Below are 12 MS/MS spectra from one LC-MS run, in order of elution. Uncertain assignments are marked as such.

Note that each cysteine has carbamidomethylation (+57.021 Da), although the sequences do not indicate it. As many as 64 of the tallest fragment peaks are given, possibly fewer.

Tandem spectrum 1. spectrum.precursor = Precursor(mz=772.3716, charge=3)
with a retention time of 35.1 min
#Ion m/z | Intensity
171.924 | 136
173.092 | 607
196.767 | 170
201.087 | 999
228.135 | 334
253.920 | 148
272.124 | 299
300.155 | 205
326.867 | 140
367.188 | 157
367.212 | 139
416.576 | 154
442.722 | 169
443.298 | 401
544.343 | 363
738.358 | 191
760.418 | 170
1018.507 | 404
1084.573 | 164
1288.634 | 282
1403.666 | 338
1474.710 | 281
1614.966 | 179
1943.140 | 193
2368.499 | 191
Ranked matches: {"AEVQAEAAAADNGVEETDTPAKK": 0.90}
Calculated monoisotopic mass: 2314.0925 Da
Measured neutral mass: 2314.093 Da
Order taken from the database: A1-E2, Q4-A9, N12-V14, T17-D18, P20-K23
Peak assignments:
* 201.09 = b2
* 173.09 = a2
* 1018.51 = y9
* 443.30 = y4
* 544.34 = y5
* 1403.67 = y13
* 228.14 = int(VQ)
* 272.12 = int(AEA)
* 1288.63 = y12
* 1474.71 = y14
* 300.16 = b3
* 760.42 = y7

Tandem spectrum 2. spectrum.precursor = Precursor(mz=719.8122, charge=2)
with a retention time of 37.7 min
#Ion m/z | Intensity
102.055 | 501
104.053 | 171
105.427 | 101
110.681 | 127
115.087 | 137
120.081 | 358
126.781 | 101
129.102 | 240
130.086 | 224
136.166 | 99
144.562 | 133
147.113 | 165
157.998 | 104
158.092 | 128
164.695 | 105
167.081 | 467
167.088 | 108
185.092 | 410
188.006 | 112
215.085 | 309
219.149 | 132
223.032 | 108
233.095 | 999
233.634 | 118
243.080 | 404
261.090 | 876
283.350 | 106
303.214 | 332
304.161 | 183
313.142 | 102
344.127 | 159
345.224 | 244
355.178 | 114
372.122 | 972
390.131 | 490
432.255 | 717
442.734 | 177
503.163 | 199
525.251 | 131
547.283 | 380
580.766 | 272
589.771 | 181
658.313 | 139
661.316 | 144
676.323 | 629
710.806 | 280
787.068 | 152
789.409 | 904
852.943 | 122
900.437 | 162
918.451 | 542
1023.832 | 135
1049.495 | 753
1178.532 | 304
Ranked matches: {"EMEMELEDERK": 0.99}
Calculated monoisotopic mass: 1437.6116 Da
Measured neutral mass: 1437.610 Da
Order taken from the database: E1-M2
Peak assignments:
* 233.10 = a2
* 372.12 = b3-H2O
* 789.41 = y6
* 261.09 = b2
* 1049.50 = y8
* 432.26 = y3
* 676.32 = y5
* 918.45 = y7
* 102.06 = a1
* 390.13 = b3
* 243.08 = b2-H2O
* 547.28 = y4
* 303.21 = y2
* 1178.53 = y9
* 710.81 = parent-H2O++
* 580.77 = y9-H2O++
* 129.10 = y1-H2O
* 130.09 = y1-NH3
* 503.16 = b4-H2O
* 589.77 = y9++
* 104.05 = immonium M
* 147.11 = y1
* 900.44 = y7-H2O
* 658.31 = y5-H2O
* 525.25 = y8++

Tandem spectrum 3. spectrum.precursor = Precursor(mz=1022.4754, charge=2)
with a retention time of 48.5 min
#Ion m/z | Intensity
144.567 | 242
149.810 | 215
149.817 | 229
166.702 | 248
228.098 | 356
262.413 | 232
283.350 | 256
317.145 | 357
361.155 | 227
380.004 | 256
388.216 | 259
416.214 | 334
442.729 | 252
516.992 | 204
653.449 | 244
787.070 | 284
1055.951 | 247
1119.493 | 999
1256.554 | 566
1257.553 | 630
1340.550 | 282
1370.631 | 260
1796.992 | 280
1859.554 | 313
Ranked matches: {"SSAAVQMLHGGGSQWNSGNR": 0.60, "something else": 0.40}
Measured neutral mass: 2042.936 Da
Peak assignments:
* 1119.49 = y11
* 1257.55 = y12 iso1
* 1256.55 = y12
* 317.15 = b4
* 228.10 = b3-H2O
* 416.21 = b5
* 388.22 = a5

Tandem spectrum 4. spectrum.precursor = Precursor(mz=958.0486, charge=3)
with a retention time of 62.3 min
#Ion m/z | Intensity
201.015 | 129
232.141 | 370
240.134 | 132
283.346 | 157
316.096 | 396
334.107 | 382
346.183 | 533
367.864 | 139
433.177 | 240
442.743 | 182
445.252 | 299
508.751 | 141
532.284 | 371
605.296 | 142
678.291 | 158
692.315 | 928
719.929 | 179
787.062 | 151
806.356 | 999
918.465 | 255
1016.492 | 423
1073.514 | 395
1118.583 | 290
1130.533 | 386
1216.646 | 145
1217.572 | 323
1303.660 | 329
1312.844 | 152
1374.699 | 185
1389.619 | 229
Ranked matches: {"DSMVCAGGGSESGCQGDSGGPLNCSVNGR": 0.90}
Calculated monoisotopic mass: 2871.1276 Da
Measured neutral mass: 2871.124 Da
Order taken from the database: D1-M3, C5-Q15, G16-D17, P21-L22, G28-R29
Peak assignments:
* 806.36 = y7
* 692.32 = y6
* 346.18 = y3
* 1016.49 = y9
* 316.10 = b3-H2O
* 1073.51 = y10
* 1130.53 = y11
* 334.11 = b3
* 532.28 = y5
* 232.14 = y2
* 1217.57 = y12
* 445.25 = y4
* 433.18 = b4
* 1389.62 = y14
* 508.75 = y9++

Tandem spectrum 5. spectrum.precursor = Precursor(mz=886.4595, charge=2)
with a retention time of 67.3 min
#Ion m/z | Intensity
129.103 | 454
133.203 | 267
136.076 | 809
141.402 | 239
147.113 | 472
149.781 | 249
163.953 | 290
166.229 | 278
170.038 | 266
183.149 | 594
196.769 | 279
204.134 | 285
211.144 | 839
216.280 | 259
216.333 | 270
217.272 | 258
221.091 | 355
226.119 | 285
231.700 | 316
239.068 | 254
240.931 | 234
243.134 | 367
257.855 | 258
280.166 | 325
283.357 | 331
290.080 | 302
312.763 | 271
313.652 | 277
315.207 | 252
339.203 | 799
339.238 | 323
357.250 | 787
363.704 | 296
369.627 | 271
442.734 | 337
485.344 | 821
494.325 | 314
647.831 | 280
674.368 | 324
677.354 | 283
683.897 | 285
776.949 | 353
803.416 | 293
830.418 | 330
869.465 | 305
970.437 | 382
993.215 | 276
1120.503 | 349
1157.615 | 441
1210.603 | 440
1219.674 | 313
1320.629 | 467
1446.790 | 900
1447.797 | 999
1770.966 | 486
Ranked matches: {"IPLQSLCGGDMDKPIK": 0.90}
Calculated monoisotopic mass: 1770.9008 Da
Measured neutral mass: 1770.904 Da
Order taken from the database: I1-P2, L3-Q4, S5-L6, C7-D12, P14-I15
Peak assignments:
* 211.14 = b2
* 485.34 = y4
* 339.20 = int(PLQ)
* 357.25 = y3
* 183.15 = a2
* 147.11 = y1
* 1320.63 = y12
* 129.10 = y1-H2O
* 1120.50 = y10
* 339.24 = y3-H2O

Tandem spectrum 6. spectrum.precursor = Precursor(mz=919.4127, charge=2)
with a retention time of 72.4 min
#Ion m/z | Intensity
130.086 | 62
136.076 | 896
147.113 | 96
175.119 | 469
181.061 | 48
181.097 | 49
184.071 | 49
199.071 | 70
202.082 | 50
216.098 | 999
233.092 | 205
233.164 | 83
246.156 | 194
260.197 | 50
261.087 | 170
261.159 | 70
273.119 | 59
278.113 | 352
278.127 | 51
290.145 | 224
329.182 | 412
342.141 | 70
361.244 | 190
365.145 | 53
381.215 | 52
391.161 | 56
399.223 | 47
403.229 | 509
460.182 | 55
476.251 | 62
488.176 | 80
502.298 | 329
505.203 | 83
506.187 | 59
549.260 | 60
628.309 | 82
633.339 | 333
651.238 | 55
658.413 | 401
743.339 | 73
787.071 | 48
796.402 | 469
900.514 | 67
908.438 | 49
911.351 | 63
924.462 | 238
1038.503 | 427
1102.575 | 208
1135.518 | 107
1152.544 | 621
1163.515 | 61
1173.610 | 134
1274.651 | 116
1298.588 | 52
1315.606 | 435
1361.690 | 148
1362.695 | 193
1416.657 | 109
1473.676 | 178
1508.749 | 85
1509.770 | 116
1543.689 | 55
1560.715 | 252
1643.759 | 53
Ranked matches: {"YNSGTYNNQYMVLDR": 0.99}
Calculated monoisotopic mass: 1836.8101 Da
Measured neutral mass: 1836.811 Da
Order taken from the database: Y1-N2
Peak assignments:
* 136.08 = immonium Y
* 1152.54 = y9
* 403.23 = y3
* 175.12 = y1
* 796.40 = y6
* 1315.61 = y10
* 1038.50 = y8
* 278.11 = b2
* 633.34 = y5
* 502.30 = y4
* 1560.72 = y13
* 924.46 = y7
* 290.15 = y2
* 1473.68 = y12
* 261.09 = b2-NH3
* 1416.66 = y11
* 1135.52 = y9-NH3
* 505.20 = b5-H2O
* 273.12 = y2-NH3
* 506.19 = b5-NH3
* 1543.69 = y13-NH3
* 365.15 = b3
* 1298.59 = y10-NH3
* 202.08 = int(NS)
* 184.07 = int(NS-H2O)
Likely also present: SQIFSTASDNQPTVTIK/2 at m/z 918.97, with y1 147.11, b2 216.10, y2 260.20, b3 329.18, y3 361.24, b4 476.25, y6 658.41, y8 900.51, y10 1102.58, y11 1173.61, y12 1274.65, y13 1361.69, y14 1508.75

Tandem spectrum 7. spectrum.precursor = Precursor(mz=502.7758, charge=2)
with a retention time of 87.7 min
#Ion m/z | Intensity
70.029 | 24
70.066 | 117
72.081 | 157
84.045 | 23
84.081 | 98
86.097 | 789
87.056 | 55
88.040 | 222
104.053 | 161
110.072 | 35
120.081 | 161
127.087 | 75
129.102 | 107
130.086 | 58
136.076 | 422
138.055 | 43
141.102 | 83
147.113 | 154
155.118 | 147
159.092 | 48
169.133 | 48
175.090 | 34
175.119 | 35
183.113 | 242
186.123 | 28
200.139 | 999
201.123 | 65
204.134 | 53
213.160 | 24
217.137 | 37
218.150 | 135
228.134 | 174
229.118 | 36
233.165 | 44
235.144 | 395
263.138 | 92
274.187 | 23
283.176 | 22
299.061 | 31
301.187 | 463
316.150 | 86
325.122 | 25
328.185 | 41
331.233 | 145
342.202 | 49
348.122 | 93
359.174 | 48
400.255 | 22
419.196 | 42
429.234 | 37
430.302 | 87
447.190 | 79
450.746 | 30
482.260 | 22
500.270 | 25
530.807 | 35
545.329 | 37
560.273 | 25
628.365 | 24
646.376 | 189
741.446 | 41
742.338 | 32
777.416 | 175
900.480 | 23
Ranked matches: {"NLMTDVLAK": 0.99}
Calculated monoisotopic mass: 1003.5372 Da
Measured neutral mass: 1003.537 Da
Order taken from the database: N1-L2
Peak assignments:
* 200.14 = a2
* 86.10 = immonium L/I
* 88.04 = immonium D
* 646.38 = y6
* 777.42 = y7
* 228.13 = b2
* 104.05 = immonium M
* 72.08 = immonium V
* 147.11 = y1
* 331.23 = y3
* 218.15 = y2
* 129.10 = y1-H2O
* 84.08 = immonium K-NH3
* 348.12 = int(MTD)
* 430.30 = y4
* 316.15 = int(TDV)
* 447.19 = int(MTDV)
* 201.12 = y2-NH3
* 130.09 = y1-NH3
* 87.06 = a1
* 359.17 = b3
* 328.19 = int(DVL)
* 545.33 = y5
* 429.23 = int(TDVL)
* 628.37 = y6-H2O
* 213.16 = int(VL)

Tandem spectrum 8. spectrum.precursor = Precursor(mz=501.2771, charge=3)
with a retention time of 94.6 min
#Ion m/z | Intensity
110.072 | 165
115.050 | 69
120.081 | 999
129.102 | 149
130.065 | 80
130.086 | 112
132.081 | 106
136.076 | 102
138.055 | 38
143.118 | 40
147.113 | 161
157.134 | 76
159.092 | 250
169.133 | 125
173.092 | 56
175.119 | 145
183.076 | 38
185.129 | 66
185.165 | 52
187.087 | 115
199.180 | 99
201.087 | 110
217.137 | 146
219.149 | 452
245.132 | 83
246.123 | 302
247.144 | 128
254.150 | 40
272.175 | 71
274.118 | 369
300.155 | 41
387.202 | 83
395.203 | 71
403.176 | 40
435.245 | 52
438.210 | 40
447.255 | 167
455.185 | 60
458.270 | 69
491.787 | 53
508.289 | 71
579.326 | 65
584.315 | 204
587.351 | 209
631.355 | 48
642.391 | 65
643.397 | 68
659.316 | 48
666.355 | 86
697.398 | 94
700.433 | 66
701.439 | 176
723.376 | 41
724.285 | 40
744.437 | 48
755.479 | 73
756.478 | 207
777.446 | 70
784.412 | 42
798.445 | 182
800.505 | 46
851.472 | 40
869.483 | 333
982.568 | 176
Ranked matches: {"VFSWLATLHGGSVK": 0.99}
Calculated monoisotopic mass: 1500.8089 Da
Measured neutral mass: 1500.809 Da
Order taken from the database: V1-F2, S3-W4, G10-V13
Peak assignments:
* 120.08 = immonium F
* 219.15 = a2
* 274.12 = int(SW)
* 869.48 = y9
* 246.12 = int(SW-CO)
* 159.09 = immonium W
* 584.32 = y6
* 798.45 = y8
* 982.57 = y10
* 447.26 = y5
* 110.07 = immonium H
* 147.11 = y1
* 129.10 = y1-H2O
* 247.14 = b2
* 130.09 = y1-NH3
* 697.40 = y7
* 387.20 = int(SWL)
* 157.13 = int(LA-CO)
* 115.05 = int(GG)
* 185.13 = int(LA)
* 173.09 = int(AT)
* 491.79 = y10++
* 435.25 = y9++
* 851.47 = y9-H2O

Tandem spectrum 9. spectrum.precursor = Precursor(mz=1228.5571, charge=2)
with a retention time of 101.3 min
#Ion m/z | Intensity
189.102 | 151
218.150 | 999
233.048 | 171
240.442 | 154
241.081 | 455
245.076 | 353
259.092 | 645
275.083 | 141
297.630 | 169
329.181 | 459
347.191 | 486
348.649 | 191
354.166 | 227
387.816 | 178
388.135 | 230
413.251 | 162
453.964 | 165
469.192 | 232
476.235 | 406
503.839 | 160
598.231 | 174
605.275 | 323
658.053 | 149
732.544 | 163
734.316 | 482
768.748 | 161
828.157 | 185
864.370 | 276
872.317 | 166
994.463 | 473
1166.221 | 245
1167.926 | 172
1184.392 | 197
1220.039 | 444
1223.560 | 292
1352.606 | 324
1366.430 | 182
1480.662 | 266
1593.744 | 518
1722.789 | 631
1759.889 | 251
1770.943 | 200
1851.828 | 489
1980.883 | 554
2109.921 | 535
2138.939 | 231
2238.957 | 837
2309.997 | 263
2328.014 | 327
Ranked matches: {"(pyro)-QLEDEQNNLREQLEEEEEAK": 0.98}
Calculated monoisotopic mass: 2455.0987 Da
Measured neutral mass: 2455.100 Da
Order taken from the database: Q1-E3, Q6-R10
Peak assignments:
* 218.15 = y2
* 2238.96 = b18
* 259.09 = int(EE)
* 1722.79 = b14
* 1980.88 = b16
* 2109.92 = b17
* 1593.74 = b13
* 1851.83 = b15
* 347.19 = y3
* 734.32 = y6
* 994.46 = y16++
* 329.18 = y3-H2O
* 241.08 = int(EE-H2O)
* 1220.04 = parent-NH3++
* 476.24 = y4
* 245.08 = int(ED)
* 1352.61 = b11
* 605.28 = y5
* 1223.56 = b10
* 1480.66 = b12
* 2310.00 = b19
* 469.19 = b4
* 388.14 = int(EEE)
* 354.17 = b3
* 598.23 = b5

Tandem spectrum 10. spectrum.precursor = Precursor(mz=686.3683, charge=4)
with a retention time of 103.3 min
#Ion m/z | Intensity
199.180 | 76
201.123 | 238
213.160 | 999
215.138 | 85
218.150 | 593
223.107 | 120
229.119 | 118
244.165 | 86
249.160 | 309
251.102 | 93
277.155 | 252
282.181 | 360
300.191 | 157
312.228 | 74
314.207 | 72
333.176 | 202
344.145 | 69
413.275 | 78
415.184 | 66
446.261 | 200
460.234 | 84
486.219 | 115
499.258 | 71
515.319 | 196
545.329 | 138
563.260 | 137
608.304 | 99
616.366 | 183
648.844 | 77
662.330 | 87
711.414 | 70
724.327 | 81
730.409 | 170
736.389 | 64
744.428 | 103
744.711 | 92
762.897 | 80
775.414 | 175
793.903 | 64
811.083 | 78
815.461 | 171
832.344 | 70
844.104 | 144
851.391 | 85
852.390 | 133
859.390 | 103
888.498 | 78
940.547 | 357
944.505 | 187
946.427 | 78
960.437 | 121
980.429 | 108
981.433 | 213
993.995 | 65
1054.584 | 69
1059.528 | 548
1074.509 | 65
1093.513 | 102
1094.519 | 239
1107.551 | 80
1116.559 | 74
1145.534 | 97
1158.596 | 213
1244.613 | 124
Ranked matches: {"VLVSLLTAGRDESDKVDEAQAVLDAK": 0.90}
Calculated monoisotopic mass: 2741.4447 Da
Measured neutral mass: 2741.444 Da
Order taken from the database: V1-L2, S4-K15, A25-K26
Peak assignments:
* 213.16 = b2
* 218.15 = y2
* 1059.53 = y10
* 282.18 = int(LVS-H2O)
* 201.12 = y2-NH3
* 1158.60 = y11
* 333.18 = y3
* 446.26 = y4
* 944.51 = y9
* 616.37 = y6
* 815.46 = y8
* 300.19 = int(LVS)
* 844.10 = y24+++
* 545.33 = y5
* 229.12 = int(LD)
* 744.43 = y7
* 215.14 = int(LT)
* 1107.55 = y21-NH3++
* 811.08 = y23+++
* 413.28 = int(LVSL)
* 312.23 = b3
* 314.21 = int(SLL)
* 344.15 = int(VDE)
* 415.18 = int(VDEA)

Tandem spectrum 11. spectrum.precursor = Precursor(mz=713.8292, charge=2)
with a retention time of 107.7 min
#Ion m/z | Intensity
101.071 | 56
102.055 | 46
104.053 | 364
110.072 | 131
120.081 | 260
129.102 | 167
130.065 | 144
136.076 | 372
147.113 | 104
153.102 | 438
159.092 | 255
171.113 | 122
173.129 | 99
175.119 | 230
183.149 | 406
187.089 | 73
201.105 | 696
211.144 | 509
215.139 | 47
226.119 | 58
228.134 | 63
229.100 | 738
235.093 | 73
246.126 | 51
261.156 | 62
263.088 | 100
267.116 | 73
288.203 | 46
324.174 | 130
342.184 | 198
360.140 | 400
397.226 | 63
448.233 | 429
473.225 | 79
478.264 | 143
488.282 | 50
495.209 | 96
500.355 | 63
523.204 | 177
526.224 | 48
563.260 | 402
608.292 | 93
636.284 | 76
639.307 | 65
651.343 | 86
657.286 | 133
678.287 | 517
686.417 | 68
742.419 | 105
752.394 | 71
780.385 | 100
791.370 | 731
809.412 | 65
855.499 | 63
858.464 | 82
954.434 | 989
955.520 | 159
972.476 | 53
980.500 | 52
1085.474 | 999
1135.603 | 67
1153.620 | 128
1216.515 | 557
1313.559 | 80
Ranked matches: {"LPMMYIDDCLR": 0.99}
Calculated monoisotopic mass: 1425.6455 Da
Measured neutral mass: 1425.644 Da
Order taken from the database: none
Peak assignments:
* 1085.47 = y8
* 954.43 = y7
* 229.10 = int(PM)
* 791.37 = y6
* 201.11 = int(PM-CO)
* 1216.52 = y9
* 678.29 = y5
* 211.14 = b2
* 448.23 = y3
* 183.15 = a2
* 563.26 = y4
* 360.14 = int(PMM)
* 136.08 = immonium Y
* 104.05 = immonium M
* 175.12 = y1
* 342.18 = b3
* 523.20 = int(PMMY)
* 657.29 = y10++
* 324.17 = b3-H2O
* 263.09 = int(MM)
* 608.29 = a5
* 1313.56 = y10
* 473.23 = b4
* 636.28 = b5
* 235.09 = int(MM-CO)
* 288.20 = y2

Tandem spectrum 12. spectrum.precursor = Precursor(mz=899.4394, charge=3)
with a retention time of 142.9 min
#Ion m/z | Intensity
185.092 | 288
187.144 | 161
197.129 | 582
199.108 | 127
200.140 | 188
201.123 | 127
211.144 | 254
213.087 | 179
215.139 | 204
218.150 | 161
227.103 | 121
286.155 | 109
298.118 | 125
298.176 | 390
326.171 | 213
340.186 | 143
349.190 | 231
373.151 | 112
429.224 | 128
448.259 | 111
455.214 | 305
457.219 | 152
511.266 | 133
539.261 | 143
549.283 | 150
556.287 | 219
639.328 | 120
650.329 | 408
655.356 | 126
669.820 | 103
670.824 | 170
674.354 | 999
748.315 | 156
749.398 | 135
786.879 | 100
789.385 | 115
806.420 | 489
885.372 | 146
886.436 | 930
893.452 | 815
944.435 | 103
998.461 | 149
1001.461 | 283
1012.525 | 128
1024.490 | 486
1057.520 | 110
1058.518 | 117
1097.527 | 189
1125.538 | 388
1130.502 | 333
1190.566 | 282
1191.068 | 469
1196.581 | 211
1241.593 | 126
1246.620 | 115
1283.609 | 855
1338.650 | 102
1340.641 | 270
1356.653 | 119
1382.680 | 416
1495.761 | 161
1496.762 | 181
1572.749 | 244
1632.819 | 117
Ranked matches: {"VWGNVVTVEWADPIEDPDPEVMAK": 0.99}
Calculated monoisotopic mass: 2695.2840 Da
Measured neutral mass: 2695.296 Da
Order taken from the database: V1-W2, G3-N4, T7-D12, P13-I14, P19-E20, A23-K24
Peak assignments:
* 674.35 = y6
* 886.44 = y8
* 1130.50 = y10
* 455.21 = int(DPIE)
* 1001.46 = y9
* 1340.64 = y12
* 349.19 = y3
* 556.29 = b5
* 326.17 = int(DPI)
* 200.14 = y2-H2O
* 670.82 = y12++
* 218.15 = y2
* 457.22 = b4
* 340.19 = int(PIE)
* 539.26 = b5-NH3
* 429.22 = a4
* 201.12 = y2-NH3
* 655.36 = b6
* 1356.65 = b12
* 789.39 = y7
* 373.15 = int(WAD)
* 448.26 = y4
* 286.16 = b2
* 1338.65 = b12-H2O

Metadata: The sample is from Dicentrarchus labrax. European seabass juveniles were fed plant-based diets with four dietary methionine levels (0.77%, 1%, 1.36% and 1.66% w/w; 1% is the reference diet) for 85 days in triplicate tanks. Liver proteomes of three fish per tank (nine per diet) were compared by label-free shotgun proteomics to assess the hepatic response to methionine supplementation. Recorded for this sample: material: liver; time: 85 days of feeding. The digestion used trypsin. Data were collected on Q Exactive.